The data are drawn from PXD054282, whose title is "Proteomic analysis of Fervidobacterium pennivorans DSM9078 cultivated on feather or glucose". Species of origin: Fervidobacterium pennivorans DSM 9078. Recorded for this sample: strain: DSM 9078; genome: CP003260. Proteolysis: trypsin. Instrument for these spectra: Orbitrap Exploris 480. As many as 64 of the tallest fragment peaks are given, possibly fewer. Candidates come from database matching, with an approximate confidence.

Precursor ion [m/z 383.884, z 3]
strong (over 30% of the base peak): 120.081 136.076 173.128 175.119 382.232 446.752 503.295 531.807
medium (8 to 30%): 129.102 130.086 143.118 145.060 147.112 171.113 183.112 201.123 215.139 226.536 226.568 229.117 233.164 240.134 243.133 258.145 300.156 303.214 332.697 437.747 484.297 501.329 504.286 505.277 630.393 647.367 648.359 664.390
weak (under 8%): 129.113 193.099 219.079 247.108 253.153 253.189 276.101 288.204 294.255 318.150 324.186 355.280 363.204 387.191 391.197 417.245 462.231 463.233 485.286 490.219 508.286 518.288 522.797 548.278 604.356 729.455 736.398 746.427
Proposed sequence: SGLEVYGIRR
Match probability: 0.99
Not ruled out: none
PTMs: none | Theoretical neutral mass: 1148.6302 Da | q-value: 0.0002 | From protein: ATP-dependent 6-phosphofructokinase (pfkA, H9UET0) | Residues: 30-39 | Protein's organism: Fervidobacterium pennivorans | Measured neutral mass: 1148.630 Da
Labelled peaks:
- 129.113: immonium R
- 136.076: immonium Y
- 143.118: int GL-28
- 145.060: b_2
- 171.113: int GL
- 175.119: y_1
- 201.123: int EV-28
- 215.139: int LE-28
- 229.117: int EV
- 240.134: b_3-18
- 243.133: int LE
- 258.145: b_3
- 300.156: int GLE
- 324.186: y_5-17^2+
- 332.697: y_5^2+
- 382.232: y_6^2+
- 387.191: b_4
- 437.747: y_7-18^2+
- 446.752: y_7^2+
- 484.297: y_4-17
- 501.329: y_4
- 503.295: y_8^2+
- 522.797: y_9-18^2+
- 531.807: y_9^2+
- 647.367: y_5-17
- 664.390: y_5
- 746.427: y_6-17